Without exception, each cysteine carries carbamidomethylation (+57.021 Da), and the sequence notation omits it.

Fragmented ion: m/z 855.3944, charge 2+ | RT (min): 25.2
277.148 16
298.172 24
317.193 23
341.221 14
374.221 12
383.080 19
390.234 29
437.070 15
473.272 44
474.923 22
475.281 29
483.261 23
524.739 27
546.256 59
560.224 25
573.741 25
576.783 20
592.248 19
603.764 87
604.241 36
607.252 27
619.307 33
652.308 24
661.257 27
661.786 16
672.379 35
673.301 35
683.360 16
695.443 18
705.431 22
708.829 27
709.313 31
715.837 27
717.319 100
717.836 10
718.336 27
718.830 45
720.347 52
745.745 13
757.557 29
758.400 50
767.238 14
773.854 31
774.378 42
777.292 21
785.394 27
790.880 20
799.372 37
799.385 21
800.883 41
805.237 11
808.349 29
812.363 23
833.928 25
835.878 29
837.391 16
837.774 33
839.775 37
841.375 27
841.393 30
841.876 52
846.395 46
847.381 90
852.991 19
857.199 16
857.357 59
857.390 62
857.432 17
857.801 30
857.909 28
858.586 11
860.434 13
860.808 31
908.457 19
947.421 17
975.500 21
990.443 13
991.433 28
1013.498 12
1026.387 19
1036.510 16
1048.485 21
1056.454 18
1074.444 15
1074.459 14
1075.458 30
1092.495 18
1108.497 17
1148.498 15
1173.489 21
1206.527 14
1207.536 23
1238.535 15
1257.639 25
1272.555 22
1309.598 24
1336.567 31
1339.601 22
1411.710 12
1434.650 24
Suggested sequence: YILNDTGCHYVGAAR
Chance of being right: 98%
Elemental formula: C74H112N22O23S
Theoretical neutral mass: 1708.7991 Da
Error: -14.6 ppm
Share of listed intensity explained: 23%
Bonds covered: 9 of 14
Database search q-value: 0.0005
Neutral mass: 1708.774 Da
Specificity: one end was not made by the enzyme
Order not shown by the fragments: Y1-I2, G7-H9, A13-R15
Ions assigned:
y3: 317.193
y4: 374.221
y5: 473.272
y9: 990.443
y10^2+: 546.256
y11: 1206.527
y11^2+: 603.764
y13^2+: 717.319
b2: 277.148
b3: 390.234
b5: 619.307
b6: 720.347
b9: 1074.459
b11: 1336.567
y13-NH3^2+: 708.829
b9-H2O: 1056.454
p-H2O^2+: 846.395

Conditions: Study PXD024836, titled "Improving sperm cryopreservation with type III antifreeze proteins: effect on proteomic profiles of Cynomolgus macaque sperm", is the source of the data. The sample: organism: Macaca fascicularis; material: sperm. The sample was digested using trypsin. Recorded on timsTOF Pro.